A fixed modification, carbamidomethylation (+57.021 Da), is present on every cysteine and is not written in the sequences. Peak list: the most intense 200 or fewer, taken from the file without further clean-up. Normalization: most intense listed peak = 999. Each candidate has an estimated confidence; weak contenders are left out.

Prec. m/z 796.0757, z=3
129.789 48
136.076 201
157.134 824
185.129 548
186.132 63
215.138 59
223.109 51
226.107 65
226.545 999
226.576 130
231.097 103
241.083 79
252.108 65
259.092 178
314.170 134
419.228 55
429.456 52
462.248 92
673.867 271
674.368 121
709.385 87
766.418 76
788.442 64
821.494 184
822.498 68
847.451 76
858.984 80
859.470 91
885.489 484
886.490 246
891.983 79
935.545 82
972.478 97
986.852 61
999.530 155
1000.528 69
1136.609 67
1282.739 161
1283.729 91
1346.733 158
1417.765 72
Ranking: {"ALEEYSYLAPLHNPPNIM[Oxidation]GIK": 0.90}
Matched intensity: 65% | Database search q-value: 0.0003 | Taxon: Fervidobacterium gondwanense | Stretches of unproven order: A1-L2, E4-S6, Y7-L8, P10-H12, P15-K21
Interpreted peaks: 136.076 (imm. Y) | 157.134 (a2) | 185.129 (b2) | 186.132 (b2 13C) | 231.097 (internal EE-CO) | 241.083 (internal EE-H2O) | 252.108 (internal HN) | 259.092 (internal EE) | 314.170 (b3) | 462.248 (internal PLHN) | 673.867 (y12++) | 674.368 (y12++ 13C) | 709.385 (y13++) | 788.442 (y7) | 821.494 (y8-CH4SO) | 822.498 (y8-CH4SO 13C) | 847.451 (y15++) | 885.489 (y8) | 886.490 (y8 13C) | 999.530 (y9) | 1000.528 (y9 13C) | 1346.733 (y12) | 1417.765 (y13)

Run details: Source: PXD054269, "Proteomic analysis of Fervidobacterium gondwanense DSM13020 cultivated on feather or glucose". The sample comes from Fervidobacterium gondwanense DSM 13020. Recorded for this sample: strain: DSM 13020; genome: CP126501. The digesting enzyme was trypsin. Measured on Orbitrap Exploris 480.